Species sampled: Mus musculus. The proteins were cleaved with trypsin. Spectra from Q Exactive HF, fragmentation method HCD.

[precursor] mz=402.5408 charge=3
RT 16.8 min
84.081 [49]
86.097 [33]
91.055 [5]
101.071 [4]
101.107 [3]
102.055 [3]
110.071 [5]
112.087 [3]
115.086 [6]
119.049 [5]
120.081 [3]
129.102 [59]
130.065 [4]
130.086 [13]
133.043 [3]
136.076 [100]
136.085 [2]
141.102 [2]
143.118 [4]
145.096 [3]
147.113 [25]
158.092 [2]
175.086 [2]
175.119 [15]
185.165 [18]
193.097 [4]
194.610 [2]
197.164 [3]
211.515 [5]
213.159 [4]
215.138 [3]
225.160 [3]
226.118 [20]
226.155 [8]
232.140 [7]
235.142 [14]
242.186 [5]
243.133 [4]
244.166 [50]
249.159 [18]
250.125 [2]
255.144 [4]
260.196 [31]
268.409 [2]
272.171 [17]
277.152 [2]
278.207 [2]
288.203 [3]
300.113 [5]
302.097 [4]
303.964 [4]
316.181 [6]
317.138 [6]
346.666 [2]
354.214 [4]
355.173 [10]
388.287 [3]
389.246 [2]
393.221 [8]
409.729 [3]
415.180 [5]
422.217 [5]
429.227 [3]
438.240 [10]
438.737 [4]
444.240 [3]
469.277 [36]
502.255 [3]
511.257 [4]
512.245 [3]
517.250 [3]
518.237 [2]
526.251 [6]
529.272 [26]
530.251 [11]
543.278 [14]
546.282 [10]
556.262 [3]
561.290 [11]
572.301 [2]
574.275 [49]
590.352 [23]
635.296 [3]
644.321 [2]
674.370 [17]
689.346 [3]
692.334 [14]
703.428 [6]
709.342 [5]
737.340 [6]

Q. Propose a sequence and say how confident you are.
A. C(cam)RVTGYPQPK
Posterior probability: 99%

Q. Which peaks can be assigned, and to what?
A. 84.081 imm(K-NH3) | 101.071 imm(Q) | 101.107 imm(K) | 112.087 imm(R-NH3) | 129.102 y_1-H2O | 130.086 y_1-NH3 | 133.043 a_1 | 136.076 imm(Y) | 147.113 y_1 | 226.155 y_2-H2O | 235.142 y_4^2 | 244.166 y_2 | 250.125 b_4-H2O^2 | 300.113 b_2-NH3 | 317.138 b_2 | 354.214 y_3-H2O | 469.277 y_4 | 517.250 b_4 | 530.251 b_9^2 | 546.282 a_5 | 556.262 b_5-H2O | 574.275 b_5 | 709.342 a_6 | 737.340 b_6

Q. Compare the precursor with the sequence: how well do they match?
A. From the calculated m/z, 402.5414, an error of -1.4 ppm follows.

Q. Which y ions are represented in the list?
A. y1, y2 and y4.

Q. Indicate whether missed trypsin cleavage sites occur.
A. 1 (after R2).